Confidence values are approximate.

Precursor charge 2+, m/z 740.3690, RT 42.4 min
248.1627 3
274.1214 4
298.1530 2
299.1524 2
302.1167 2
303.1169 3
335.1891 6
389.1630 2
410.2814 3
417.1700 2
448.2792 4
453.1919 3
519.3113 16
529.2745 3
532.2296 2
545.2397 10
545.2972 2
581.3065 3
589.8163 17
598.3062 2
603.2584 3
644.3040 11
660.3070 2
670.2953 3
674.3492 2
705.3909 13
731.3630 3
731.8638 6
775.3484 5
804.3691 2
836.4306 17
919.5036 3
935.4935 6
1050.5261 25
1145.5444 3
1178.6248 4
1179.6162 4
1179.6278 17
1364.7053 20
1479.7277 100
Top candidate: DWKDVMWAISTK, probability 99%
Precursor error: +0.4 ppm | Cleavages seen: 10 of 11 | Taxon: Caulobacter vibrioides | Order not fixed by the main ion series: T11-K12
Labelled peaks: 248.1627 -> y2, 335.1891 -> y3, 448.2792 -> y4, 519.3113 -> y5, 705.3909 -> y6, 836.4306 -> y7, 935.4935 -> y8, 1050.5261 -> y9, 1178.6248 -> y10, 589.8163 -> y10++, 1364.7053 -> y11, 302.1167 -> b2, 545.2397 -> b4, 644.3040 -> b5, 775.3484 -> b6, 1145.5444 -> b9, 581.3065 -> y10-NH3++, 674.3492 -> y11-NH3++, 274.1214 -> a2, 731.3630 -> parent-H2O++, 731.8638 -> parent-NH3++, 1479.7277 -> parent, 389.1630 -> int(MWA), 529.2745 -> int(WKDV)

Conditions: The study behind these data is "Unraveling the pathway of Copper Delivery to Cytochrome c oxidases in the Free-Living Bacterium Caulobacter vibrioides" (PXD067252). The sample was taken from Caulobacter vibrioides NA1000. Conditions of this sample: strain: NA1000; material: whole cells. The proteins had been digested by trypsin. The instrument was timsTOF Pro.